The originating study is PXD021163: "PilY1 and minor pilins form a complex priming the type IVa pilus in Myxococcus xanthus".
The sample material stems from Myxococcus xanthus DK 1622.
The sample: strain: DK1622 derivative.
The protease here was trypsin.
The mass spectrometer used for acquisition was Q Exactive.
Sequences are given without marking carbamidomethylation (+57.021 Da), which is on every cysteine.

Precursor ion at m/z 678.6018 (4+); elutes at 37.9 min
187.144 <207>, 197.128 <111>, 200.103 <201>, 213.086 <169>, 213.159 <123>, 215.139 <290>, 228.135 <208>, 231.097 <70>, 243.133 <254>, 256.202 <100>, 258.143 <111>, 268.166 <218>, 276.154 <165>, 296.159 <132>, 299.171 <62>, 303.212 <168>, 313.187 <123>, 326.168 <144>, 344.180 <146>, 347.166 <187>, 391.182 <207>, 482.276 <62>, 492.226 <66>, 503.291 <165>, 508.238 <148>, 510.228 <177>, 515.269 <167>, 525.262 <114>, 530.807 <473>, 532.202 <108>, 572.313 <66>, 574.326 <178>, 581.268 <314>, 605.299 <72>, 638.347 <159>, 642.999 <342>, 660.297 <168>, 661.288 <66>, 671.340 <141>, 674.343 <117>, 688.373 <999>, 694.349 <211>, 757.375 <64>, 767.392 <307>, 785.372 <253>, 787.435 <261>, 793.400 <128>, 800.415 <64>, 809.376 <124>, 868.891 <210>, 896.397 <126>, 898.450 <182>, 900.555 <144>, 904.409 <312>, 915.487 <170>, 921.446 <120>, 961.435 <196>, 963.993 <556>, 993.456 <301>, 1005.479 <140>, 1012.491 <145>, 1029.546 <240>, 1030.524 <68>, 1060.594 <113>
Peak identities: 303.212 y2; 503.291 y4; 574.326 y5; 688.373 y6; 787.435 y7; 915.487 y8; 1029.546 y9; 515.269 y9(2+); 572.313 y15(3+); 963.993 y17(2+); 642.999 y17(3+); 800.415 y21(3+); 200.103 b2; 313.187 b3; 785.372 b14(2+); 671.340 y6-NH3; 296.159 b3-NH3; 525.262 b5-H2O; 638.347 b6-H2O; 767.392 b7-H2O; 674.343 parent-NH3(4+); 187.144 TL-CO internal; 197.128 TL-H2O internal; 213.086 PD internal; 215.139 TL internal; 228.135 LN internal; 231.097 ET internal; 243.133 IE internal; 258.143 EK internal; 326.168 IET-H2O internal; 344.180 IET internal
Call: QAIETLEPDDKDTLLNQVNAAEKR 0.99
Modified residues: none
Formula: C114H191N33O43
Intensity explained: 56%
Backbone bonds with an ion: 12 of 23
From protein: Uncharacterized protein (MXAN_3776, Q1D5W5)
Observed mass: 2710.378 Da